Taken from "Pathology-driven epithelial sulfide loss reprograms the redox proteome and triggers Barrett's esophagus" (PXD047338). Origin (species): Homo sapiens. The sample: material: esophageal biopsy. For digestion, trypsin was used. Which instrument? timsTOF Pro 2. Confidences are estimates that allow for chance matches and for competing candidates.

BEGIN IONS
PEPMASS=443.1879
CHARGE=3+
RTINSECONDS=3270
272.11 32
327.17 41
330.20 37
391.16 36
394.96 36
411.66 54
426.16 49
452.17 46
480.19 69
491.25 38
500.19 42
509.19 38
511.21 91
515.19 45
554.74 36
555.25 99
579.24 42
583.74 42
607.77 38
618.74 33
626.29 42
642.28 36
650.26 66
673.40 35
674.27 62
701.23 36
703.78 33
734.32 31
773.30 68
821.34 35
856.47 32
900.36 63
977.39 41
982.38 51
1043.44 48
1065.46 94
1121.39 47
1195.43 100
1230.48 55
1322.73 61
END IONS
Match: NALESYAFNM(+15.99)K and an aluminium ion in place of three protons (+23.958 Da), position not fixed by the fragments (prob. 35%)
Neutral mass: 1326.542 Da
Explained peaks: 391.16 [y3-NH3] | 452.17 [b4] | 491.25 [y4-CH4SO] | 515.19 [y8²⁺] | 555.25 [y4] | 626.29 [y5] | 773.30 [b7]